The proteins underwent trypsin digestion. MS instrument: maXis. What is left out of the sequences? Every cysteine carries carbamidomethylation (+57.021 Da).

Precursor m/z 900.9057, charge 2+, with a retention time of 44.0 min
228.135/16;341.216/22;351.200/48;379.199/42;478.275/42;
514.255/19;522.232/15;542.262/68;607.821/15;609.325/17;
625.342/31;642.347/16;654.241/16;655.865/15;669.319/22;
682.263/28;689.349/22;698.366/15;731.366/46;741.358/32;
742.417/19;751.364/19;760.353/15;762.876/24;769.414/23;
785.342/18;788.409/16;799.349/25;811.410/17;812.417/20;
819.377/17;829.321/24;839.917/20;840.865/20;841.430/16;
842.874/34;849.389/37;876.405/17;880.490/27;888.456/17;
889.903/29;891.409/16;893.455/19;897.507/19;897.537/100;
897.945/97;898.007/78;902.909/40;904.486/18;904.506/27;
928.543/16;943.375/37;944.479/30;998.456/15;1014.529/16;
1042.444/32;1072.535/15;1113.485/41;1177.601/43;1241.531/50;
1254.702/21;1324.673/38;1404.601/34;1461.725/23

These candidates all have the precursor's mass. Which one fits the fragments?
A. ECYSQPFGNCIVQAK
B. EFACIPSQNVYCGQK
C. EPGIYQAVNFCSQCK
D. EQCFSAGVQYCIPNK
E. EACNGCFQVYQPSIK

Choose C, EPGIYQAVNFCSQCK. Match counts for b and y ions: 0 for A, 0 for B, 7 for C, 0 for D and 0 for E.

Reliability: 99%
Fragment ions: 522.23 y(4); 682.26 y(5); 943.38 y(7); 1042.44 y(8); 1113.49 y(9); 1241.53 y(10); 1404.60 y(11); 379.20 b(4)-H2O; 542.26 b(5)-H2O; 741.36 b(7)-H2O